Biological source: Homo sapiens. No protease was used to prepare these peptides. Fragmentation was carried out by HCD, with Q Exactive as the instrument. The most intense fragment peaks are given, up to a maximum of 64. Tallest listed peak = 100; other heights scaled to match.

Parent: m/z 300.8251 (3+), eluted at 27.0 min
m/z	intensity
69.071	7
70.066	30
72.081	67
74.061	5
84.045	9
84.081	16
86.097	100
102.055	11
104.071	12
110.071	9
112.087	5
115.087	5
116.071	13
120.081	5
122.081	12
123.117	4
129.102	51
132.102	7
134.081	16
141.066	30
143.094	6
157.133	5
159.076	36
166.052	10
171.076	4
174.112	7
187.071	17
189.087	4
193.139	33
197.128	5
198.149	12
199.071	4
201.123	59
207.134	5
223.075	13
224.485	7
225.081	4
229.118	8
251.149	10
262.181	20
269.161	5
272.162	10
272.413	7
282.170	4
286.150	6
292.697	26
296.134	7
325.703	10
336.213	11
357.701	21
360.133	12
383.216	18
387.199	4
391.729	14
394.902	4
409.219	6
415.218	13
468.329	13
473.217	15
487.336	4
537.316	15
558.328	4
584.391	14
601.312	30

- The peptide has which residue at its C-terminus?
  Methionine, symbol M.

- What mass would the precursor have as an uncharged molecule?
  Take the m/z, subtract 1.00728, multiply what remains by 3, and you get 899.453 Da.

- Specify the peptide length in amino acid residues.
  It contains 8 residues.

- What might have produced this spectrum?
  ADIKIHGM[+15.9949] 99%

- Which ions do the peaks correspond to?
  84.081,K-NH3 immonium
86.097,L/I immonium
102.055,y1-CH4SO
110.071,H immonium
159.076,a2
166.052,y1
187.071,b2
223.075,y2
272.162,a3
296.134,y3-CH4SO
325.703,y6-CH4SO 2+
357.701,y6 2+
360.133,y3
383.216,y7-CH4SO 2+
409.219,y4-CH4SO
415.218,y7 2+
473.217,y4
537.316,y5-CH4SO
601.312,y5

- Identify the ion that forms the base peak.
  At m/z 86.097 the ion is L/I immonium, which denotes the immonium ion of leucine or isoleucine.

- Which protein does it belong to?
  Intermembrane lipid transfer protein VPS13C (VPS13C, Q709C8), residues 1620 to 1627.

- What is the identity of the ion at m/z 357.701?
  The peak at m/z 357.701 belongs to y6 2+, i.e. the last 6 residues (IKIHGM), charge 2+.